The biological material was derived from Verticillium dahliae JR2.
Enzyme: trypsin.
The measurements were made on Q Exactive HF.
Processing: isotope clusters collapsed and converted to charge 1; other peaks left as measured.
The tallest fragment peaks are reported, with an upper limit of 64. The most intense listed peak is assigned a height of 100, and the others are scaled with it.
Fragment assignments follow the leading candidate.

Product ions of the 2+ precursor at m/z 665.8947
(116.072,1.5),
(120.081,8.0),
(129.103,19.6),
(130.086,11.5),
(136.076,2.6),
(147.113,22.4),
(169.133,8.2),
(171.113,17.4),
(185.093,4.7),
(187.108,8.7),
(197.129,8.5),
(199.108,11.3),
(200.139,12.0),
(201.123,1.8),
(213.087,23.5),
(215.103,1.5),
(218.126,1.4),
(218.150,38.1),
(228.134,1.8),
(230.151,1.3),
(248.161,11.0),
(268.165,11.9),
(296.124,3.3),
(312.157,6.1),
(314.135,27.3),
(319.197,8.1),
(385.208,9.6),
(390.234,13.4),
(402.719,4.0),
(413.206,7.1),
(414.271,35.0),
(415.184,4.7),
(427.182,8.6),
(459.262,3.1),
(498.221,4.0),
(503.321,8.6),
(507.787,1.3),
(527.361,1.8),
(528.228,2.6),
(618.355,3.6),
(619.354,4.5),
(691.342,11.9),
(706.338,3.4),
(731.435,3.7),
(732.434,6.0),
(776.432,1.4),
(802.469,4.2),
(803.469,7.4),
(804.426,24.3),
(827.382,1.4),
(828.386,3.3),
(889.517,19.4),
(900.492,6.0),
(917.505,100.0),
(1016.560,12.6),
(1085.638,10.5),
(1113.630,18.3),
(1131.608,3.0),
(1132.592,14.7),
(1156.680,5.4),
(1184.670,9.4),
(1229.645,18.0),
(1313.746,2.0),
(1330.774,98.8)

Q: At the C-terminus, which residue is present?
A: Lysine, i.e. K.

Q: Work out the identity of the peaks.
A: y1 (147.113) | y2 (218.150) | y4 (414.271) | y5 (527.361) | b5 (691.342) | b6 (804.426) | b6^2 (402.719) | b7 (917.505) | b7^2 (459.262) | b8^2 (507.787) | b9 (1113.630) | b10 (1184.670) | y1-H2O (129.103) | y1-NH3 (130.086) | y2-H2O (200.139) | y2-NH3 (201.123) | b7-NH3 (900.492) | a6 (776.432) | a7 (889.517) | a9 (1085.638) | a10 (1156.680) | prec (1330.774) | int. PVA (268.165) | imm Y (136.076)

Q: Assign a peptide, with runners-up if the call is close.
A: RYLEELLPVAK - 90%

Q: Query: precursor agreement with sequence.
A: The computed m/z is 665.8901; the error is therefore +6.9 ppm.

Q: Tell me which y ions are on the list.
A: y1, y2, y4 and y5.